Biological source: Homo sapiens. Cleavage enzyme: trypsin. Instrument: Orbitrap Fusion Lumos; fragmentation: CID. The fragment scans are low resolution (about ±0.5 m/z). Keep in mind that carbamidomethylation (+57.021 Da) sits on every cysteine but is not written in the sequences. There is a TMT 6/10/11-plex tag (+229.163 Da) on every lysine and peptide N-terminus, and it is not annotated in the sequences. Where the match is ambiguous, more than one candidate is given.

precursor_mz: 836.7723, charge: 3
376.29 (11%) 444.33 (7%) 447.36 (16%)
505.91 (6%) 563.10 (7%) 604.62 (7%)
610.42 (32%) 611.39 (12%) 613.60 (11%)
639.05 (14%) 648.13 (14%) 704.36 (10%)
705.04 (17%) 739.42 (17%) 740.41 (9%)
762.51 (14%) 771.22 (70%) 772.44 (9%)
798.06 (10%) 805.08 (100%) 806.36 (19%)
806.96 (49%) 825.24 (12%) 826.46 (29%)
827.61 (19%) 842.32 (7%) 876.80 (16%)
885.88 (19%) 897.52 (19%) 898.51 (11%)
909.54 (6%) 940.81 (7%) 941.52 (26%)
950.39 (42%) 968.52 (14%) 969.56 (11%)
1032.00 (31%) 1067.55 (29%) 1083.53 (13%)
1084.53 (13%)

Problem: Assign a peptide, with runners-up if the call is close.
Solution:
1) VDQSLHTNTSLDAASEYAK: 99%

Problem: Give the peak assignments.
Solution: 376.29 = y1, 447.36 = y2, 610.42 = y3, 739.42 = y4, 826.46 = y5, 897.52 = y6, 968.52 = y7, 1083.53 = y8, 444.33 = b2, 909.54 = b6, 505.91 = b7++, 563.10 = b8++, 613.60 = b9++, 771.22 = b12++, 806.36 = b13++, 842.32 = b14++, 885.88 = b15++, 950.39 = b16++, 704.36 = b11-H2O++, 611.39 = y3 iso1, 740.41 = y4 iso1, 827.61 = y5 iso1, 898.51 = y6 iso1, 969.56 = y7 iso1

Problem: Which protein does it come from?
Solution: Neurolysin, mitochondrial (NLN, Q9BYT8), residues 584 to 602.

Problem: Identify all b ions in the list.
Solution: b2, b6, b7, b8, b9, b12, b13, b14, b15 and b16.

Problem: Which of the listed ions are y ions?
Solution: y1, y2, y3, y4, y5, y6, y7 and y8.

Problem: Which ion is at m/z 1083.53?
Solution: The peak at m/z 1083.53 is assigned to y8, which represents the last 8 residues (DAASEYAK), charge 1+.